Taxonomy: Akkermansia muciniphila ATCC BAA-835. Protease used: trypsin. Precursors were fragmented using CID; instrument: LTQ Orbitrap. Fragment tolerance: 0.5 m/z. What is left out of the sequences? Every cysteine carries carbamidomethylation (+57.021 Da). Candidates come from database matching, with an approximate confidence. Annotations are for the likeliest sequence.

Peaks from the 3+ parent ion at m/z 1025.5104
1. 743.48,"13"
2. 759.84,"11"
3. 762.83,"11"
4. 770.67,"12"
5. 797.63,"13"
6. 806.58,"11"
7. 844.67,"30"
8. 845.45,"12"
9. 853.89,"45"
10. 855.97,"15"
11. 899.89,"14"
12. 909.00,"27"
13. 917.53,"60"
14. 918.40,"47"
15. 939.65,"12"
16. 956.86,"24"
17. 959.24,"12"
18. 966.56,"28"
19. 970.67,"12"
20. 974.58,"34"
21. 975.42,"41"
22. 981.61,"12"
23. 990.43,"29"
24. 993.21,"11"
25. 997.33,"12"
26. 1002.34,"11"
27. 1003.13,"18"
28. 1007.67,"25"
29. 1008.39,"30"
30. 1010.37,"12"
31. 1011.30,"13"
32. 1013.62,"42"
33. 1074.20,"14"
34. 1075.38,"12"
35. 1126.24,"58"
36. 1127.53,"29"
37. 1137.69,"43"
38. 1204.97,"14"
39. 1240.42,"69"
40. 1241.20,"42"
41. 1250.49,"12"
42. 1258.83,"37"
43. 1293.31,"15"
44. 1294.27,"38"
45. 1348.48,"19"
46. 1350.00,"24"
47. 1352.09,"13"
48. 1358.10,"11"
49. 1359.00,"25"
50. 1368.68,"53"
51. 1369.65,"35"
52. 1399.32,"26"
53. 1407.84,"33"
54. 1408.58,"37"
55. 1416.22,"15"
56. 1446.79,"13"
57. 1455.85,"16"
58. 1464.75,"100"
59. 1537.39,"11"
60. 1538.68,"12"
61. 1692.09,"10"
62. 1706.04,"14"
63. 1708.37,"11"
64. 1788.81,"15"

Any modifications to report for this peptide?
The answer is no.

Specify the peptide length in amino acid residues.
27 amino acid residues.

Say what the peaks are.
1126.24 is y10 | 1240.42 is y11 | 1368.68 is y12 | 1538.68 is y14 | 1348.48 is b11 | 797.63 is b14^2 | 853.89 is b15^2 | 917.53 is b16^2 | 975.42 is b17^2 | 1137.69 is b20^2 | 1258.83 is b22^2 | 1294.27 is b23^2 | 1408.58 is b25^2 | 1464.75 is b26^2 | 1011.30 is y9-H2O | 759.84 is b13-H2O^2 | 844.67 is b15-H2O^2 | 1369.65 is y12 13C

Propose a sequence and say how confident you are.
YDTICITHNETSTGIQNPVEEIAEVLK (99%)

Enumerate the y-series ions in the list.
y10, y11, y12 and y14.